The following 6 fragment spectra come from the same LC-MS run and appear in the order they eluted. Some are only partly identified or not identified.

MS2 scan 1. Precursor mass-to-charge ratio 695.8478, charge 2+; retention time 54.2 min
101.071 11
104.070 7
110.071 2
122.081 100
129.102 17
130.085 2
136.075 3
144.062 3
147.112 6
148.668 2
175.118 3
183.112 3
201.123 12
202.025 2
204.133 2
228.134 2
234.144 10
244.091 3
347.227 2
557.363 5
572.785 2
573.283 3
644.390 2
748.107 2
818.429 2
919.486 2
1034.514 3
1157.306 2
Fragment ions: 147.11 = y1; 234.14 = y2; 347.23 = y3; 557.36 = y5; 644.39 = y6; 919.49 = y8; 1034.51 = y9; 129.10 = y1-18; 130.09 = y1-17; 572.79 = y10-18^2; 201.12 = a2; 101.07 = imm Q; 573.28 = y10-18^2+i
Possible peptides:
1. EVQDTC[Propionamide]SPIISK (moderate)

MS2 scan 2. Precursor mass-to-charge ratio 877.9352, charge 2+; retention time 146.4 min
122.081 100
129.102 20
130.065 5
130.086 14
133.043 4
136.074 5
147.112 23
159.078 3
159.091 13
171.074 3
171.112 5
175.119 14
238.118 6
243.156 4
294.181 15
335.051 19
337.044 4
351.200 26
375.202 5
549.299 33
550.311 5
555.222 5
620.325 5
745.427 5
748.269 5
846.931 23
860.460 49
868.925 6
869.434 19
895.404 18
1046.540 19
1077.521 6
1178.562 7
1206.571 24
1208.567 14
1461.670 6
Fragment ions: 147.11 = y1; 294.18 = y2; 351.20 = y3; 549.30 = y5; 895.40 = y7; 745.43 = b6; 860.46 = b7; 1046.54 = b8; 1206.57 = b9; 1461.67 = b12; 129.10 = y1-18; 130.09 = y1-17; 868.93 = prec-18^2; 869.43 = prec-17^2; 375.20 = int(QFV); 133.04 = imm C(cam); 159.09 = imm W
Possible peptides:
1. RTIQFVDWC[Carbamidomethyl]PTGFK (strong)
Modifications: carbamidomethylation on C9 | Molecular formula: C81H119N21O21S

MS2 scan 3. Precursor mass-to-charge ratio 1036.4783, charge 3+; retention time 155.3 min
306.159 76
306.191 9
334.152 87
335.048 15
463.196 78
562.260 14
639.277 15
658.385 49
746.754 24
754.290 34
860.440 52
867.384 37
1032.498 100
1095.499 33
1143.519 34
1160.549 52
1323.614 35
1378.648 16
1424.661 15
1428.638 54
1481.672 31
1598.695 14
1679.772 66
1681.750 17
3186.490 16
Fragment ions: 658.39 = y5; 860.44 = y7; 1032.50 = y9; 1160.55 = y10; 1323.61 = y11; 1424.66 = y12; 1481.67 = y13; 1679.77 = y15; 334.15 = b2; 463.20 = b3; 562.26 = b4; 1143.52 = b9; 1428.64 = b12; 1378.65 = y25-18^2; 306.16 = a2
Possible peptides:
1. FWEVISDEHGIDPTGTYQGDSDLQLER (weak)

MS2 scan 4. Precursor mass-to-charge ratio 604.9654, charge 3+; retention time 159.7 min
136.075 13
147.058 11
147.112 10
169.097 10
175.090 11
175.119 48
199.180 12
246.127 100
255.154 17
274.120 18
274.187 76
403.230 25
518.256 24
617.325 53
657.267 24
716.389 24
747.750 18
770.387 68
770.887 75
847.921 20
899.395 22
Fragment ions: 175.12 = y1; 274.19 = y2; 403.23 = y3; 518.26 = y4; 617.33 = y5; 716.39 = y6; 770.39 = y13^2; 274.12 = b2; 657.27 = b5; 899.40 = b7; 246.13 = a2; 770.89 = y13^2+i
Possible peptides:
1. C[Carbamidomethyl]LFVDLEPTVVDEVR plus a sodium ion in place of a proton (+21.982 Da), site not determined (strong)

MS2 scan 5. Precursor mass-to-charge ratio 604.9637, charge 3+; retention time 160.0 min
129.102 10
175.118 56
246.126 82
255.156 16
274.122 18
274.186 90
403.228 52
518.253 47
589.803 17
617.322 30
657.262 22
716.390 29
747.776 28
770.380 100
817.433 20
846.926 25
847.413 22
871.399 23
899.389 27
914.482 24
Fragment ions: 175.12 = y1; 274.19 = y2; 403.23 = y3; 518.25 = y4; 617.32 = y5; 716.39 = y6; 817.43 = y7; 914.48 = y8; 589.80 = y10^2; 770.38 = y13^2; 274.12 = b2; 899.39 = b7; 246.13 = a2; 871.40 = a7
Possible peptides:
1. C[Carbamidomethyl]LFVDLEPTVVDEVR and a sodium ion in place of a proton (+21.982 Da), position not fixed by the fragments (strong)

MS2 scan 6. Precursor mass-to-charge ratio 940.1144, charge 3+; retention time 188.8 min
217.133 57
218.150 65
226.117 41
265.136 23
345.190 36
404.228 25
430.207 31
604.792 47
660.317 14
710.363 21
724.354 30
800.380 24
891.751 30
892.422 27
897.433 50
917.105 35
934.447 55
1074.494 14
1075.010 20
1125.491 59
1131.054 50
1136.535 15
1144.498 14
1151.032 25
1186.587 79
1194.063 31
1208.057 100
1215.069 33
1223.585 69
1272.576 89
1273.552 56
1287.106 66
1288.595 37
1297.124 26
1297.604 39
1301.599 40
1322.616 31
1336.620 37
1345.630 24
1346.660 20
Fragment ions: no ion series assigned
Possible peptides: no peptide assigned

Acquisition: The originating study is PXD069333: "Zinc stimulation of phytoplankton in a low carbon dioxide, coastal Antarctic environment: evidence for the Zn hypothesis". Shipboard incubation experiments with natural coastal Antarctic phytoplankton communities tested whether zinc, iron and vitamin B12 limit growth. Seawater was amended with iron, zinc, B12, combinations, or the iron chelator desferrioxamine B, and the biomass was analysed by metaproteomics to detect zinc and iron stress proteins. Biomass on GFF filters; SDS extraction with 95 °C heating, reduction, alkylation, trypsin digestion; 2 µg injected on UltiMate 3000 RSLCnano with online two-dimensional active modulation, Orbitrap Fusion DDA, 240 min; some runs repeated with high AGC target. Sample conditions: organism: marine phytoplankton community (marine metagenome); material: seawater particulate biomass on GFF filter; setting: coastal Antarctic surface ocean, shipboard incubation; treatment: zinc. Digestion: trypsin. Measured on Orbitrap Fusion.